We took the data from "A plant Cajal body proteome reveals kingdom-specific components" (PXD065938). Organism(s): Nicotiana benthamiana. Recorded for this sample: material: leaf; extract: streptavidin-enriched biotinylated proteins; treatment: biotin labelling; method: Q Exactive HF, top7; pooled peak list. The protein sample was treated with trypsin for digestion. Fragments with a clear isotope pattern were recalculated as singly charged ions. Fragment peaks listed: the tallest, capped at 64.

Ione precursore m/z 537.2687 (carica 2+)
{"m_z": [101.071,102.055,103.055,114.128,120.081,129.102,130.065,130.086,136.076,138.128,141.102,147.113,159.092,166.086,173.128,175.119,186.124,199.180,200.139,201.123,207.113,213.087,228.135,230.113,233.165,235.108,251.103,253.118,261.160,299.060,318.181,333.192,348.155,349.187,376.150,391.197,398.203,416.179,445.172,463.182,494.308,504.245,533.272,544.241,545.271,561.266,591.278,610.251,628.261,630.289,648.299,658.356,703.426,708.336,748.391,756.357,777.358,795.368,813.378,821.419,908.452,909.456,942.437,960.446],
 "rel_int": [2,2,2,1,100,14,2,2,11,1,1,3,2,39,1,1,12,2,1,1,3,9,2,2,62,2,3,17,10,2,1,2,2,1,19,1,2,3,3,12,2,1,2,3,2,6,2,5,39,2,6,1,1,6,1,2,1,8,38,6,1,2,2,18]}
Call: LFGKPDYSF
Confidence: 99%
Modified residues: none
Formula: C53H72N10O14
Matched intensity: 83%
Bonds covered: 7 of 8
Neutral mass: 1072.523 Da
Ion assignments: 120.08 -> F immonium; 136.08 -> Y immonium; 166.09 -> y1; 186.12 -> int(GK); 213.09 -> int(PD); 233.17 -> a2; 235.11 -> y2-H2O; 251.10 -> int(YS); 253.12 -> y2; 261.16 -> b2; 318.18 -> b3; 333.19 -> int(FGK); 376.15 -> int(PDY); 398.20 -> int(GKPD); 416.18 -> y3; 463.18 -> int(PDYS); 504.25 -> int(KPDY); 610.25 -> y5-H2O; 628.26 -> y5; 658.36 -> b6; 756.36 -> y6; 795.37 -> y7-H2O; 813.38 -> y7; 821.42 -> b7; 908.45 -> b8; 909.46 -> b8 M+1; 942.44 -> y8-H2O; 960.45 -> y8